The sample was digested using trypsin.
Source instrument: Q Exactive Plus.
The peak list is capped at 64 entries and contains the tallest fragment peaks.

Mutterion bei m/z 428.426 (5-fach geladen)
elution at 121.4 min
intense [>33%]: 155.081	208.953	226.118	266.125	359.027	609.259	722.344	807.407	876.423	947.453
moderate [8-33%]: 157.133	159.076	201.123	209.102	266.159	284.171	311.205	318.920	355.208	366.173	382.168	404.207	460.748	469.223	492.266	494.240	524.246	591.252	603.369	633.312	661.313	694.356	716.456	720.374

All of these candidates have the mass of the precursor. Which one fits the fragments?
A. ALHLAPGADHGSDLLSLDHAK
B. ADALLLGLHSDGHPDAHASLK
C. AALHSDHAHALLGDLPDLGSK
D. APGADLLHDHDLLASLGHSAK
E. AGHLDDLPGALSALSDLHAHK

Option E, AGHLDDLPGALSALSDLHAHK.

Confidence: very strong
Peak identities: 155.081 int PG, 159.076 int SA, 201.123 int LS, 209.102 int HA, 226.118 int PGA, 266.125 b3, 266.159 y2-H2O, 284.171 y2, 355.208 y3, 366.173 int HLD, 404.207 y7^2, 460.748 y8^2, 492.266 y4, 494.240 b5, 591.252 b6-H2O, 609.259 b6, 720.374 y6, 722.344 b7, 807.407 y7, 876.423 b9, 947.453 b10